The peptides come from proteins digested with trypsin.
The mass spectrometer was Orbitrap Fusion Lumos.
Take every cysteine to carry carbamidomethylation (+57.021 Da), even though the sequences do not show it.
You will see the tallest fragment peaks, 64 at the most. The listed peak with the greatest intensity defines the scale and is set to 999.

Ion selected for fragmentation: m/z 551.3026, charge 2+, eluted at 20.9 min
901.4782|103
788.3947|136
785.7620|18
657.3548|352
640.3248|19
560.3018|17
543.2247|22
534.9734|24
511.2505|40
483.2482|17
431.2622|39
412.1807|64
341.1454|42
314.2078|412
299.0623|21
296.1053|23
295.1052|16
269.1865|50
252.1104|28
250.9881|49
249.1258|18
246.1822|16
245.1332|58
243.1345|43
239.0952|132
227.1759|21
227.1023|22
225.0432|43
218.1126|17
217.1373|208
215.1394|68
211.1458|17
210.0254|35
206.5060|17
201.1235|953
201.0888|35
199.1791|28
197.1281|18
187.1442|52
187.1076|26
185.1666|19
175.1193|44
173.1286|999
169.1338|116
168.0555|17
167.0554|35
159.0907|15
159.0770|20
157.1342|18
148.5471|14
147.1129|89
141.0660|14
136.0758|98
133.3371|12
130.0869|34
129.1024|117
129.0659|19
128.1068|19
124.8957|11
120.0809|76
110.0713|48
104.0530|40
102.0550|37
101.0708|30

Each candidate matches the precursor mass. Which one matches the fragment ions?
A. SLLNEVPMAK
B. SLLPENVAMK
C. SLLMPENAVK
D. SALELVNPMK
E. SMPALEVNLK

C, SLLMPENAVK.

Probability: 99%
Assigned peaks: 102.0550: immonium E, 104.0530: immonium M, 129.1024: y1-H2O+, 130.0869: y1-NH3+, 147.1129: y1+, 173.1286: a2+, 199.1791: int(LL-CO), 201.1235: b2+, 217.1373: int(LM-CO), 227.1023: int(PE), 227.1759: int(LL), 245.1332: int(LM), 246.1822: y2+, 314.2078: b3+, 341.1454: int(PEN), 412.1807: int(PENA), 431.2622: y4+, 511.2505: int(PENAV), 560.3018: y5+, 640.3248: y6-NH3+, 657.3548: y6+, 788.3947: y7+, 901.4782: y8+